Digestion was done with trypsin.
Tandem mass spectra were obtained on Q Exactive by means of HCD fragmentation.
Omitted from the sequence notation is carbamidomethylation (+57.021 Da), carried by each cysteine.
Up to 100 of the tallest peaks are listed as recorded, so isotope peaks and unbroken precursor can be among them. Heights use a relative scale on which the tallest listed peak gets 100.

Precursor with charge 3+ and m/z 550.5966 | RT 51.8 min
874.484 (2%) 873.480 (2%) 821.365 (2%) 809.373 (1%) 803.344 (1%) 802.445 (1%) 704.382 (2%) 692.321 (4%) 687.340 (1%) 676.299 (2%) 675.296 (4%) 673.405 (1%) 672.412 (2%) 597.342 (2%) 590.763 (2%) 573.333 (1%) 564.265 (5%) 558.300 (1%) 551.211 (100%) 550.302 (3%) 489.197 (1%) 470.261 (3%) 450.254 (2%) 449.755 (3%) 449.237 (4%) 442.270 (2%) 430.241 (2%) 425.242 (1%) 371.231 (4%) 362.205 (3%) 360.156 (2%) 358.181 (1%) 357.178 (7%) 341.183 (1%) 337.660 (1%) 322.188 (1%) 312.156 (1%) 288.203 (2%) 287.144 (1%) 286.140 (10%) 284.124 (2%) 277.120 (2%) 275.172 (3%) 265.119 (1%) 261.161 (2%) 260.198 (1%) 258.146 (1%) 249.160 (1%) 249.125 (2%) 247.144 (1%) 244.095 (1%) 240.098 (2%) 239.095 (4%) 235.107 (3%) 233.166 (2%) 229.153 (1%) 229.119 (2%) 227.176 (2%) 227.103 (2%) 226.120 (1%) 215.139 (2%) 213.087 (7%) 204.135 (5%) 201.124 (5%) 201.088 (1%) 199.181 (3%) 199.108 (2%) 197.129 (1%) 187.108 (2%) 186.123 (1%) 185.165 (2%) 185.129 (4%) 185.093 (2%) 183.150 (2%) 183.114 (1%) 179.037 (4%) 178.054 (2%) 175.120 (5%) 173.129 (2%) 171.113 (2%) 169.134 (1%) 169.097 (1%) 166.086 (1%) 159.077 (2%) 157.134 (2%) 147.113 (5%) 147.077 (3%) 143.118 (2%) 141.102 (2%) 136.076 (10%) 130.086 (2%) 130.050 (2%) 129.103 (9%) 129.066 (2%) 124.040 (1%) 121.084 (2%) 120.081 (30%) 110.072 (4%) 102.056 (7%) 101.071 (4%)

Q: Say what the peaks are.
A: 147.11 y1+ +K | 204.14 y2+ +G | 275.17 y3+ +A | 362.21 y4+ +S | 449.24 y5+ +S | 564.27 y6+ +D | 692.32 y7+ +Q | 821.37 y8+ +E | 590.76 y11++ +PDF | 171.11 b2+ +LG | 286.14 b3+ +D | 470.26 b5+ +IA | 129.10 y1-H2O+ | 130.09 y1-NH3+ | 186.12 y2-H2O+ | 187.11 y2-NH3+ | 675.30 y7-NH3+ | 337.66 y7-H2O++ | 143.12 a2+ | 258.15 a3+ | 442.27 a5+ | 284.12 int. APD | 357.18 int. GDIA | 360.16 int. PDF | 489.20 int. PDFE | 101.07 imm Q | 102.06 imm E | 120.08 imm F | 121.08 imm F iso1 | 287.14 b3+ iso1 | 358.18 int. GDIA iso1 | 676.30 y7-NH3+ iso1

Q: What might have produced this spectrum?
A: LGDIAPDFEQDSSAGK (confidence 0.99)